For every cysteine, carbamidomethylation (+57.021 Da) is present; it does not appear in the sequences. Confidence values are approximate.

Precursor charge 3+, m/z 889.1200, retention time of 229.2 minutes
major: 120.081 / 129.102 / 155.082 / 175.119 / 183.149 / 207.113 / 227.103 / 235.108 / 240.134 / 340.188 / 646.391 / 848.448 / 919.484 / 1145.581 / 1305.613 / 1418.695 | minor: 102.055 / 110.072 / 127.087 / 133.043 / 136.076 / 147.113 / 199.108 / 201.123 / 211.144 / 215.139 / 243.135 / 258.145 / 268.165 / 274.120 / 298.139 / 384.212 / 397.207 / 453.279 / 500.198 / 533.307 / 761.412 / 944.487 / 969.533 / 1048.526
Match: SFFGPLELVEKLCPEASDIATSVR - high
Monoisotopic mass: 2664.3469 Da
Precursor mass error: -3.3 ppm
Share of listed intensity explained: 86%
Bond coverage: 11 of 23
Protein match: RUN and FYVE domain-containing protein 1 (RUFY1, Q96T51)
What each peak is: imm(E) = 102.055, imm(F) = 120.081, int. GP-CO = 127.087, imm(C(cam)) = 133.043, int. GP = 155.082, y1 = 175.119, int. PL-CO = 183.149, int. PE-CO = 199.108, a2 = 207.113, int. PL = 211.144, int. LE-CO = 215.139, int. PE = 227.103, b2 = 235.108, int. EK-H2O = 240.134, int. LE = 243.135, int. EK = 258.145, int. GPL = 268.165, int. LC = 274.120, int. PEA = 298.139, int. PLE = 340.188, int. GPLE = 397.207, int. PEASD = 500.198, y5 = 533.307, y6 = 646.391, y7 = 761.412, y8 = 848.448, y9 = 919.484, y10 = 1048.526, y11 = 1145.581, y12 = 1305.613, y13 = 1418.695

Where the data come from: Derived from Homo sapiens. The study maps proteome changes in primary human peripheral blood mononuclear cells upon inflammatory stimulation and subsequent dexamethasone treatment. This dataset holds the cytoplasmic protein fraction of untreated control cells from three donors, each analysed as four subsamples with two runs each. The sample: material: peripheral blood mononuclear cells; treatment: untreated control; extract: cytoplasmic proteins; method: LC-MS/MS, Q Exactive. Protease used: trypsin. Fragmentation method: HCD.